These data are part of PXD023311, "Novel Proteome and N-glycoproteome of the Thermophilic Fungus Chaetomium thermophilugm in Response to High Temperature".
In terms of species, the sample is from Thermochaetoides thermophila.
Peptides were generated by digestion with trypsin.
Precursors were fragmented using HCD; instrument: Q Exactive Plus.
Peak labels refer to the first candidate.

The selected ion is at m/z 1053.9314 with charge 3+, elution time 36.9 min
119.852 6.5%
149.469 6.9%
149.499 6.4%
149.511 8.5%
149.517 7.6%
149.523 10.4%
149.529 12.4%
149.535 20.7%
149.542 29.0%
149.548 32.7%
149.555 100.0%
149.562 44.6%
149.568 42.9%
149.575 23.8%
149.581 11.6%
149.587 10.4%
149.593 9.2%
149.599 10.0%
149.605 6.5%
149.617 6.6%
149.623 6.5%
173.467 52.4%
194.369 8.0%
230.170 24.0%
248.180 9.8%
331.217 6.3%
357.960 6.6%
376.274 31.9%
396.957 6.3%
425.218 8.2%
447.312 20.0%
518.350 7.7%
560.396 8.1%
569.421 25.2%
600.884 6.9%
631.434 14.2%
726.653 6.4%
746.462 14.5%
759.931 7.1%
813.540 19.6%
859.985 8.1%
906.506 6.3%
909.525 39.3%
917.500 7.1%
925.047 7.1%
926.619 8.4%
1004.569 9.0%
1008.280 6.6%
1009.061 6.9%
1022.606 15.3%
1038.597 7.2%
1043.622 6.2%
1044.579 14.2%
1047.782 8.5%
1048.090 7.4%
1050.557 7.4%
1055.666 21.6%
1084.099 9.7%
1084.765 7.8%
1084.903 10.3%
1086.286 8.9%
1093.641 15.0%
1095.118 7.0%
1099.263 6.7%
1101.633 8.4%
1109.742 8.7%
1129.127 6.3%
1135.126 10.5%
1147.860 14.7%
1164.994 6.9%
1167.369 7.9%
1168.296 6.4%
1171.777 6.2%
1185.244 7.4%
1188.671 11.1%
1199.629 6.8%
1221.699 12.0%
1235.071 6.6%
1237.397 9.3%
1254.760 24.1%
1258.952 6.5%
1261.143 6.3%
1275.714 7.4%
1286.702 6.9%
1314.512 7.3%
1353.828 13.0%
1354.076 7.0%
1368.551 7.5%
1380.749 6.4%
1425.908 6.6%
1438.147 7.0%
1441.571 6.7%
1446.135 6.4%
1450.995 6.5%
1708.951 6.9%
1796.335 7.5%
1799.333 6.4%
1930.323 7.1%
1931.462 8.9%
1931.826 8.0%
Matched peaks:
230.170  whole tag
376.274  y1
447.312  y2
560.396  y3
569.421  b3
631.434  y4
746.462  y5
813.540  b5
909.525  y6
926.619  b6
1022.606  y7
1055.666  b7
1093.641  y8
1221.699  y9
1254.760  b9
1353.828  b10
Ranking:
- [TMT6plex]-LLLPFLEAQVASGNQQQAIYN[Deamidated]ALAK[TMT6plex] (confidence 0.99)
Precursor mass error: -0.7 ppm
Share of listed intensity explained: 25%
Backbone bonds with an ion: 15 of 24
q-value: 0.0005
Protein: Clathrin heavy chain (CTHT_0072960, G0SHQ1)
Protein positions: 865-889
Organism: Chaetomium thermophilum